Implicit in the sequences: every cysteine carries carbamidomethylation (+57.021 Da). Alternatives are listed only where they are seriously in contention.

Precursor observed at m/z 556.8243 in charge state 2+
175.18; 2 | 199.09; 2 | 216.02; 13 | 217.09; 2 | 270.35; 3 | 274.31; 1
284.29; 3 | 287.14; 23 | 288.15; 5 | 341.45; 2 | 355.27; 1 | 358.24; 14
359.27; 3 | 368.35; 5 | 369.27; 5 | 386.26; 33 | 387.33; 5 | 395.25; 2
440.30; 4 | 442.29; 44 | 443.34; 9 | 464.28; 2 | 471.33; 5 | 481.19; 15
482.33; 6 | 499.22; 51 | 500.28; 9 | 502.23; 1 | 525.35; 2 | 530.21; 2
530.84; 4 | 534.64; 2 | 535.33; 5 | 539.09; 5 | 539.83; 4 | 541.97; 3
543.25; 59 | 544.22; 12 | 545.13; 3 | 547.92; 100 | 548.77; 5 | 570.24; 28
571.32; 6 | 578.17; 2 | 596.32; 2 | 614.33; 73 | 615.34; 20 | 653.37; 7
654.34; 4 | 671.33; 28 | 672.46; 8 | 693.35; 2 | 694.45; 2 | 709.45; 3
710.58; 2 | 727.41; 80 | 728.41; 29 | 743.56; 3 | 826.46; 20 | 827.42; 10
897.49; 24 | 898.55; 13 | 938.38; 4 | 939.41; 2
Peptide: SQAVLATPAVR
Match probability: 99%
Mods: none | Cleavages seen: 7 of 10 | Neutral mass: 1111.634 Da
Annotated peaks:
- precursor-H2O++, 547.92
- y7, 727.41
- y6, 614.33
- y5, 543.25
- b5, 499.22
- y4, 442.29
- b4, 386.26
- y7 iso1, 728.41
- b7, 671.33
- b6, 570.24
- y9, 897.49
- b3, 287.14
- y6 iso1, 615.34
- y8, 826.46
- b5-H2O, 481.19
- a4, 358.24
- b2, 216.02
- y9 iso1, 898.55
- y5 iso1, 544.22
- y8 iso1, 827.42
- b5 iso1, 500.28
- y4 iso1, 443.34
- b7 iso1, 672.46
- b7-H2O, 653.37
- b6 iso1, 571.32
- b4 iso1, 387.33
- a5, 471.33
- b10, 938.38
- y7-H2O, 709.45
- b10 iso1, 939.41
- b2-NH3, 199.09
- y1, 175.18
- y6-H2O, 596.32

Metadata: In terms of species, the sample is from Magallana gigas. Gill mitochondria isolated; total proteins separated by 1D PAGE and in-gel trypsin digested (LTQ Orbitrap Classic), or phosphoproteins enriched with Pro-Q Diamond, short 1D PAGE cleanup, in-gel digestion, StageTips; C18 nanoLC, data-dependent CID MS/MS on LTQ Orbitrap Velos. Conditions of this sample: material: gill mitochondria; extract: phosphoprotein-enriched mitochondrial proteins. Peptides were produced with trypsin as the protease. Fragmentation | CID. Fragment m/z values are accurate only to about 0.5.